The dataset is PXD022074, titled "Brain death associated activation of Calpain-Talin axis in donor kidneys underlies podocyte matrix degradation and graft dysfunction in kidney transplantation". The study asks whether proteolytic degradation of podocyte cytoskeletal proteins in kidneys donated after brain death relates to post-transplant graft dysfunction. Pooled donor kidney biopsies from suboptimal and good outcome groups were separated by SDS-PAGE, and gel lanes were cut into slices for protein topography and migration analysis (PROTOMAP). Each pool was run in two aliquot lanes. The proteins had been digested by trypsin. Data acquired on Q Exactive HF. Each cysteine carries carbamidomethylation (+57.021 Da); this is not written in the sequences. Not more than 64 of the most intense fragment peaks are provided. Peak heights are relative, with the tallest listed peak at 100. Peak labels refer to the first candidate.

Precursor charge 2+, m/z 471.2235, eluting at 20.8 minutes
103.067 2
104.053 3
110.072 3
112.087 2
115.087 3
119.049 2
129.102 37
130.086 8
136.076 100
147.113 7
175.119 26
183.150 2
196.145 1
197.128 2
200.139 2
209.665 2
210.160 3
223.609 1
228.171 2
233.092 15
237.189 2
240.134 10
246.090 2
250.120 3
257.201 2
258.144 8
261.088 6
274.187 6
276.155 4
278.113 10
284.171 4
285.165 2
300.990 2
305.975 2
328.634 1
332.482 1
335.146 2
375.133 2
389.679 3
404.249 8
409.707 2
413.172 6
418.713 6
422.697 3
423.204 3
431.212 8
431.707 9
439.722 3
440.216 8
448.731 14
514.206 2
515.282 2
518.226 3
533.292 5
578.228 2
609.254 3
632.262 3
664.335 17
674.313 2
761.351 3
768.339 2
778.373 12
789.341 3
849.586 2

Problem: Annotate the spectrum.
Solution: y1 +K (147.113), y2 +E (276.155), y3 +K (404.249), y4 +E (533.292), y5 +M (664.335), y6 +N (778.373), b2 +YN (278.113), y1-H2O (129.102), y1-NH3 (130.086), y2-H2O (258.144), y4-H2O (515.282), y6-NH3 (761.351), b2-NH3 (261.088), a2 (250.120), int. NM (246.090), int. NME (375.133), int. MEKE (518.226), imm(M) (104.053), imm(Y) (136.076)

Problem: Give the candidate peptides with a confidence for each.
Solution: YNMEKEK
Chance of being right: 99%